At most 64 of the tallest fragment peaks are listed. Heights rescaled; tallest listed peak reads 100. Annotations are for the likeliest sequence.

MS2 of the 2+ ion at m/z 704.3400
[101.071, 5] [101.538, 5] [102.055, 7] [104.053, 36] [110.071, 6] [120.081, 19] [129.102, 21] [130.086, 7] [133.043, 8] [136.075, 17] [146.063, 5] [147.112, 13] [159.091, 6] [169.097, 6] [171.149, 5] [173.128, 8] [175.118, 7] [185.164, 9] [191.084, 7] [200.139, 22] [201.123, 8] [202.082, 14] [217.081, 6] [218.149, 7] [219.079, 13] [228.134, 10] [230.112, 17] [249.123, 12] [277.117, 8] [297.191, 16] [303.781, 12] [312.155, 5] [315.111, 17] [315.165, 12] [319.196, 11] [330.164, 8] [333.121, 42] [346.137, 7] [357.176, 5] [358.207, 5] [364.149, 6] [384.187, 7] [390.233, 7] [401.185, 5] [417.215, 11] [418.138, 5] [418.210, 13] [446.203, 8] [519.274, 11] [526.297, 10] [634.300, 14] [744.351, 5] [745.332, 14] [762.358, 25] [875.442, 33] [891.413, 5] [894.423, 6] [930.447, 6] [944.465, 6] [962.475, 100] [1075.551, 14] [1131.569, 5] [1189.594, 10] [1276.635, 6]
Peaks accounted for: 147.112 -> y1 +K, 218.149 -> y2 +A, 319.196 -> y3 +T, 390.233 -> y4 +A, 519.274 -> y5 +E, 634.300 -> y6 +D, 762.358 -> y7 +Q, 875.442 -> y8 +I, 962.475 -> y9 +S, 1075.551 -> y10 +L, 1189.594 -> y11 +N, 1276.635 -> y12 +S, 219.079 -> b2 +MS, 333.121 -> b3 +N, 446.203 -> b4 +L, 129.102 -> y1-H2O, 130.086 -> y1-NH3, 200.139 -> y2-H2O, 201.123 -> y2-NH3, 744.351 -> y7-H2O, 745.332 -> y7-NH3, 944.465 -> y9-H2O, 315.111 -> b3-H2O, 191.084 -> a2, 418.210 -> a4, 202.082 -> internal-SN, 228.134 -> internal-NL, 315.165 -> internal-SNL, 357.176 -> internal-IQD, 101.071 -> immonium Q, 102.055 -> immonium E, 104.053 -> immonium M
Peptide call: MSNLSIQDEATAK 0.99
Mods: none
Molecular formula: C57H98N16O23S
Calculated monoisotopic mass: 1406.6711 Da
Mass error: -4.0 ppm
Source protein: Flagellar radial spoke protein 2-like (LOC116303235, A0A6P8INH3)
Observed mass: 1406.665 Da
Cleavage: one end was not made by the enzyme
Stretches of unproven order: none

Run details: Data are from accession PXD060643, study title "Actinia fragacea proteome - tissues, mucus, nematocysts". The sample is from Actinia fragacea. Conditions of this sample: extract: SDT buffer protein extract, trypsin digest. Enzymatic digestion was performed using trypsin. Fragmentation: HCD; instrument: Q Exactive HF.